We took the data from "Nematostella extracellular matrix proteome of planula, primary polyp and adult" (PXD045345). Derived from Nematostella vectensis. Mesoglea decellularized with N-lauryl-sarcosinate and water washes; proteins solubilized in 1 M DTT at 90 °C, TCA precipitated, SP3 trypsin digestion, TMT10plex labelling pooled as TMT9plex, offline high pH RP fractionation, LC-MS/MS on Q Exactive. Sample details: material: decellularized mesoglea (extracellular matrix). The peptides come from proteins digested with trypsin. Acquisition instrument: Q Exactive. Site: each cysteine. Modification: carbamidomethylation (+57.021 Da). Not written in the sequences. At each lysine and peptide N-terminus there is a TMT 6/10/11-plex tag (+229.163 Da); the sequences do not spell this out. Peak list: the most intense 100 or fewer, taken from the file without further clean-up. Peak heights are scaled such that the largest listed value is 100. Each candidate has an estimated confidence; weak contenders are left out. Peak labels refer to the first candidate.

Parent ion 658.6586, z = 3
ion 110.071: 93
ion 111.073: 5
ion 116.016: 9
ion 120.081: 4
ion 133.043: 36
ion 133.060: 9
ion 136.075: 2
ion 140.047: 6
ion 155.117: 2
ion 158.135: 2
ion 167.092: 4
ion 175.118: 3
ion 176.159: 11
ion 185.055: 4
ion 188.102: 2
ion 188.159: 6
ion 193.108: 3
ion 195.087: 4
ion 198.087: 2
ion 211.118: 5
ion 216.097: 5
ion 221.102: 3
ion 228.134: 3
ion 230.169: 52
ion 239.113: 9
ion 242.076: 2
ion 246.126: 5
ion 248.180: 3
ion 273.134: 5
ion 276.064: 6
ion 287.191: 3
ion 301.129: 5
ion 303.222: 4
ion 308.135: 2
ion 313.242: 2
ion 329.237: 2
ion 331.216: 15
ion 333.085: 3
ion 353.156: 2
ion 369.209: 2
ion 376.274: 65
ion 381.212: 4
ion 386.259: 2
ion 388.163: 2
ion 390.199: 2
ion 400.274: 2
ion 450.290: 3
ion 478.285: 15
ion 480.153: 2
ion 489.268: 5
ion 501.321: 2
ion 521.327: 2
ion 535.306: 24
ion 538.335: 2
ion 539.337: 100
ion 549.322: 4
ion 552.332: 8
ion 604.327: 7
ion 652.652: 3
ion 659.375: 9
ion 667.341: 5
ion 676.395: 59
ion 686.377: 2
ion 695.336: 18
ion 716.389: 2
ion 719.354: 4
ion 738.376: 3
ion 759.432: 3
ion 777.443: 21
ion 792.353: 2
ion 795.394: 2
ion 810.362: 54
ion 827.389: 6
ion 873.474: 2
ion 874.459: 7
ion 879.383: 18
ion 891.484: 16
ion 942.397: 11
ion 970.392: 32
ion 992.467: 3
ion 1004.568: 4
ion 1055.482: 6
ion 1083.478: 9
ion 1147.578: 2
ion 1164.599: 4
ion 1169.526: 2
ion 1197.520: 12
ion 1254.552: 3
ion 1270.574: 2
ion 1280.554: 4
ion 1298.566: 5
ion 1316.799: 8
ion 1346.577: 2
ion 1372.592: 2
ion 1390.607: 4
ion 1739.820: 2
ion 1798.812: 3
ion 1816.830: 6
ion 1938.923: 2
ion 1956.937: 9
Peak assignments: 376.274 [y1 +K] | 539.337 [y2 +Y] | 676.395 [y3 +H] | 777.443 [y4 +T] | 891.484 [y5 +N] | 1004.568 [y6 +L] | 1164.599 [y7 +C] | 331.216 [b1 +T] | 478.285 [b2 +F] | 535.306 [b3 +G] | 695.336 [b4 +C] | 810.362 [b5 +D] | 970.392 [b6 +C] | 1083.478 [b7 +L] | 1197.520 [b8 +N] | 1298.566 [b9 +T] | 521.327 [y2-18] | 759.432 [y4-18] | 873.474 [y5-18] | 874.459 [y5-17] | 1147.578 [y7-17] | 792.353 [b5-18] | 1280.554 [b9-18] | 303.222 [a1] | 450.290 [a2] | 667.341 [a4] | 942.397 [a6] | 1055.482 [a7] | 1169.526 [a8] | 1270.574 [a9] | 652.652 [precursor-18^3] | 188.102 [internal-NT-28] | 198.087 [internal-NT-18] | 211.118 [internal-TH-28] | 216.097 [internal-NT] | 221.102 [internal-TH-18] | 228.134 [internal-LN] | 239.113 [internal-TH] | 273.134 [internal-HY-28] | 276.064 [internal-CD] | 301.129 [internal-HY] | 333.085 [internal-GCD] | 353.156 [internal-NTH] | 388.163 [internal-CLN] | 480.153 [internal-FGCD] | 110.071 [imm H] | 120.081 [imm F] | 133.043 [imm C(cam)] | 136.075 [imm Y] | 230.169 [intact tag] | 111.073 [imm H iso1]
Proposed peptides:
- TFGCDCLNTHYK (confidence 0.99)
Mods: only the fixed ones
Theoretical neutral mass: 1972.9541 Da
Share of listed intensity explained: 79%
Backbone bonds with an ion: 11 of 11
Protein's organism: Nematostella vectensis
Residues the ladder does not order: none